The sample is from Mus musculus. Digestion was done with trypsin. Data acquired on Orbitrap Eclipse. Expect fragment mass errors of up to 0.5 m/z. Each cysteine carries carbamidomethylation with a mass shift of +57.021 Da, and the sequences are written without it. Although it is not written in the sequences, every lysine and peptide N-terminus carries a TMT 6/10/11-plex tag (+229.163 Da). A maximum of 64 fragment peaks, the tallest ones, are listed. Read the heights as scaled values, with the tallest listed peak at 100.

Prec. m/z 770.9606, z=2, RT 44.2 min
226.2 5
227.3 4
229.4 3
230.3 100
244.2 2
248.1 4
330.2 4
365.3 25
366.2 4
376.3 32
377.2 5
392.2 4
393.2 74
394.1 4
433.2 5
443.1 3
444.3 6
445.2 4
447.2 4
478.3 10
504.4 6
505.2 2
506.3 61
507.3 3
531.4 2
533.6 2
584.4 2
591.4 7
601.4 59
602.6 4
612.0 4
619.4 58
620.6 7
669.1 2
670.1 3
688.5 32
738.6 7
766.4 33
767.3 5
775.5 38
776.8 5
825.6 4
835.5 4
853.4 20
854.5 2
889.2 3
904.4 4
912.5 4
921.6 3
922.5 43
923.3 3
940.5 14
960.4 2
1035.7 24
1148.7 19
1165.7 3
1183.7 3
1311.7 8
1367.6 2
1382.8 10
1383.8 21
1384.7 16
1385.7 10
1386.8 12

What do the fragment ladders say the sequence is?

Neutral precursor mass: 1539.907 Da, from m/z 770.9606 at charge 2+.

The y ions, taken from the C-terminus, build up from water plus a proton (19.018):
y1 376.3: +357.3 = K(+229.16)
y2 504.4: +128.1 = Q
y3 601.4: +97.0 = P
y4 688.5: +87.1 = S
y5 775.5: +87.0 = S
y6 922.5: +147.0 = F
y7 1035.7: +113.2 = L/I
y8 1148.7: +113.0 = L/I
Going from the last y ion to the whole peptide (MH+): 392.2 = Y with the terminal +229.16

Reading from the N-terminal end, the b series starts at a proton (1.007):
b1 393.2: +392.2 = Y with the terminal +229.16
b2 506.3: +113.1 = L/I
b3 619.4: +113.1 = L/I
b4 766.4: +147.0 = F
b5 853.4: +87.0 = S
b6 940.5: +87.1 = S
b8 1165.7: +225.2 = possibly P + Q (order not shown)
Delta (MH+ - H2O - last b): 357.2 = K(+229.16)

Sequence matched: YLLFSSPQK (theoretical mass 1539.907 Da). The mass differences alone cannot distinguish L from I.

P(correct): 99%
Peak assignments: 365.3 [a(1)]; 376.3 [y(1)]; 377.2 [y(1) isotope]; 393.2 [b(1)]; 394.1 [b(1) isotope]; 478.3 [a(2)]; 504.4 [y(2)]; 505.2 [y(2) isotope]; 506.3 [b(2)]; 507.3 [b(2) isotope]; 584.4 [y(3)-NH3]; 591.4 [a(3)]; 601.4 [y(3)]; 602.6 [y(3) isotope]; 619.4 [b(3)]; 620.6 [b(3) isotope]; 688.5 [y(4)]; 766.4 [b(4)]; 767.3 [b(4) isotope]; 775.5 [y(5)]; 835.5 [b(5)-H2O]; 853.4 [b(5)]; 854.5 [b(5) isotope]; 904.4 [y(6)-H2O]; 912.5 [a(6)]; 922.5 [y(6)]; 940.5 [b(6)]; 1035.7 [y(7)]; 1148.7 [y(8)]; 1165.7 [b(8)]